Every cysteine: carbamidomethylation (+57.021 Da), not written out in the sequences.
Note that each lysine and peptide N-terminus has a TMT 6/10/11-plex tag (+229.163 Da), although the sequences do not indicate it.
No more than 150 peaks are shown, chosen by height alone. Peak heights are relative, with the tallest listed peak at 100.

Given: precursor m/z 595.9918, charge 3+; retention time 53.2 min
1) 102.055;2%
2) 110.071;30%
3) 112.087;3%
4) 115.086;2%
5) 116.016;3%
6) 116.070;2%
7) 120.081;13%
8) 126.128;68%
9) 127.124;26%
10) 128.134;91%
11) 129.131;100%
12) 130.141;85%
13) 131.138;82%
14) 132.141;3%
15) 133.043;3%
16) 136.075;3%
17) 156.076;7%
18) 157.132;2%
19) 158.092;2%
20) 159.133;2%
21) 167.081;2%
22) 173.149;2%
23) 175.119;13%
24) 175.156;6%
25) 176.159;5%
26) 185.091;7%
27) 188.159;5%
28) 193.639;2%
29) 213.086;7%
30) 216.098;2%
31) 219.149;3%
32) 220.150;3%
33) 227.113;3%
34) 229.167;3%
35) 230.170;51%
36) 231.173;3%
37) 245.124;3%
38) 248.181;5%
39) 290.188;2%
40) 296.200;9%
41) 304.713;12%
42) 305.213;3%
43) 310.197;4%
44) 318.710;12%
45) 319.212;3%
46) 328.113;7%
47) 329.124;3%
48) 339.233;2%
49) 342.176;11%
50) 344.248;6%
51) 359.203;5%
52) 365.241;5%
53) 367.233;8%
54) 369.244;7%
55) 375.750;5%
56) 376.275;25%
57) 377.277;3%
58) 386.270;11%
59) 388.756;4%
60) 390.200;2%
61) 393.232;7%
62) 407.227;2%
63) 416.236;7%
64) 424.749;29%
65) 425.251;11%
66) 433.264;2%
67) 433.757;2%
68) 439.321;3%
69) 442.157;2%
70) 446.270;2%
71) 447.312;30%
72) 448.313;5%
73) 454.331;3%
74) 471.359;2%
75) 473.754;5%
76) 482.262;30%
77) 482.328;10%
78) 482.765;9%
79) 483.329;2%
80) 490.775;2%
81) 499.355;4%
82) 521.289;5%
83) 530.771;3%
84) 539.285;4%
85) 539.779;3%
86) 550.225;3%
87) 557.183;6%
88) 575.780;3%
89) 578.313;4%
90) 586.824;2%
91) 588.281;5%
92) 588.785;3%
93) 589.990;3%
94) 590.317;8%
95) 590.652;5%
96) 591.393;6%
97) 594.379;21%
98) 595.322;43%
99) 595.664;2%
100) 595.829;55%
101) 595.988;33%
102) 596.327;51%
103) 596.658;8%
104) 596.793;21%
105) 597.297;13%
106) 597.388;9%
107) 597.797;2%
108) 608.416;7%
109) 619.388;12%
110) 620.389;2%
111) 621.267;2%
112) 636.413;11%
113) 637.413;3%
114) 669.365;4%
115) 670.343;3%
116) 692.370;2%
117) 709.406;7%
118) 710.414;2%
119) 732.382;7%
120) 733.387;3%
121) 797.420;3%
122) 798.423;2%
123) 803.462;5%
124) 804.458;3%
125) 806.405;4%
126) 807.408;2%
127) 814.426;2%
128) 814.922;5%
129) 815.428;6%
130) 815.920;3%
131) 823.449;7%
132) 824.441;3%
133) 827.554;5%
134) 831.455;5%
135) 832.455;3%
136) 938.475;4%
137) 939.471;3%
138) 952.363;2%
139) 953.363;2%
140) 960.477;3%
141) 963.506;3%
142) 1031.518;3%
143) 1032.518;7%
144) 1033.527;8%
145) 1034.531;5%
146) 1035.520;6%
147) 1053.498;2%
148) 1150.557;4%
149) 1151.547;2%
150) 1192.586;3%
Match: RLHPDDNDFAK - almost certain
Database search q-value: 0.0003; Protein match: Lipocalin/cytosolic fatty-acid binding domain-containing protein (LOC109496317, A0ABI7VUI2); Protein positions: 156-166; Species: Felis catus; Precursor neutral mass: 1784.954 Da; Stretches of unproven order: none
Annotated peaks:
| m/z | ion |
|---|---|
| 129.13 | reporter ion |
| 128.13 | reporter ion |
| 130.14 | reporter ion |
| 131.14 | reporter ion |
| 126.13 | reporter ion |
| 596.33 | p^3+ iso1 |
| 230.17 | tag ion |
| 595.99 | p^3+ |
| 447.31 | y2 |
| 110.07 | Imm-H |
| 482.26 | b6^2+ |
| 424.75 | b5^2+ |
| 127.12 | reporter ion |
| 376.28 | y1 |
| 594.38 | y3 |
| 120.08 | Imm-F |
| 619.39 | b3-NH3 |
| 318.71 | b3^2+ |
| 636.41 | b3 |
| 386.27 | b1 |
| 425.25 | b5^2+ iso1 |
| 482.33 | b2-NH3 |
| 482.77 | b6^2+ iso1 |
| 596.66 | p^3+ iso2 |
| 590.32 | p-NH3^3+ |
| 367.23 | b4^2+ |
| 328.11 | int. PDD |
| 185.09 | int. PD-CO |
| 213.09 | int. PD |
| 608.42 | a3 |
| 823.45 | y5 |
| 709.41 | y4 |
| 416.24 | b5-NH3^2+ |
| 557.18 | int. PDDND |
| 590.65 | p-NH3^3+ iso1 |
| 588.28 | b8-NH3^2+ |
| 448.31 | y2 iso1 |
| 473.75 | b6-NH3^2+ |
| 938.48 | y6 |
| 539.29 | b7^2+ |
| 310.20 | b3-NH3^2+ |
| 499.36 | b2 |
| 1150.56 | y8 |
| 1192.59 | b8 |
| 231.17 | tag ion iso1 |
| 530.77 | b7-NH3^2+ |
| 588.79 | b8-NH3^2+ iso1 |
| 377.28 | y1 iso1 |
| 637.41 | b3 iso1 |
| 939.47 | y6 iso1 |
| 112.09 | Imm-R-NH3 |
| 319.21 | b3^2+ iso1 |
| 132.14 | reporter ion iso1 |
| 589.99 | p-H2O^3+ |
| 575.78 | y8^2+ |
| 1053.50 | y7 |
| 471.36 | a2 |
| 193.64 | b1^2+ |
| 442.16 | int. PDDN |
| 483.33 | b2-NH3 iso1 |
| 710.41 | y4 iso1 |
| 620.39 | b3-NH3 iso1 |

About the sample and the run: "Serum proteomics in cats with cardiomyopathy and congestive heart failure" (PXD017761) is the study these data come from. Species of origin: Felis catus. The study looks for serum protein biomarkers of feline primary cardiomyopathy with congestive heart failure. Serum from cats with cardiomyopathy and congestive heart failure, cats with asymptomatic cardiomyopathy and healthy cats was compared by TMT-based quantitative proteomics. Each run is a TMT sixplex pool of five samples plus a pooled internal standard. The sample: material: serum. The proteins had been digested by trypsin. Analysis was carried out on Q Exactive.